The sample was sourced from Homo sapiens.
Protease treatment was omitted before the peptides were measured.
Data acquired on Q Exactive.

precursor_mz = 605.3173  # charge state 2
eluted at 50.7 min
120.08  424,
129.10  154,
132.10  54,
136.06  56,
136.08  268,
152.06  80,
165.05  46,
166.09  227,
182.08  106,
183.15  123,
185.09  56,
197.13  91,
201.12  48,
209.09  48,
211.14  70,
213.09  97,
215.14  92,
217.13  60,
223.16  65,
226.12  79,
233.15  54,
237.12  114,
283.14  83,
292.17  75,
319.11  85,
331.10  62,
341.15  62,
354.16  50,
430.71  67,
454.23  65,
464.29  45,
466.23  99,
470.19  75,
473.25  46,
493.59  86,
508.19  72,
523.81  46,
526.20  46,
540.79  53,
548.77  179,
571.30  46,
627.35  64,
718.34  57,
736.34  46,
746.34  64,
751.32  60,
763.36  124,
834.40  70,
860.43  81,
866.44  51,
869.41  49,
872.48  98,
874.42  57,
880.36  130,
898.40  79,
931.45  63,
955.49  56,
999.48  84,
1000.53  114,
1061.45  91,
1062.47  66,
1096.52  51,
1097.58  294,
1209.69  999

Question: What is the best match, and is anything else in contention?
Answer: LPDQEYKVAF (confident, 99%)

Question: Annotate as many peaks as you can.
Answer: F immonium = 120.08 | Y immonium = 136.08 | y1 = 166.09 | a2 = 183.15 | b2 = 211.14 | y2 = 237.12 | internal-PDQ = 341.15 | b4 = 454.23 | y4 = 464.29 | internal-PDQE = 470.19 | y9++ = 548.77 | y5 = 627.35 | a6 = 718.34 | b6 = 746.34 | y7-H2O = 866.44 | b8-H2O = 955.49 | y8 = 999.48

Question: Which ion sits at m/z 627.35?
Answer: The peak at m/z 627.35 is the ion y5, which here means the last 5 residues (YKVAF), charge 1+.

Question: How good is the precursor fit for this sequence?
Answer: Referenced to the computed m/z of 605.3111, the error is +10.2 ppm.

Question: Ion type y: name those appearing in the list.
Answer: y1, y2, y4, y5, y8 and y9.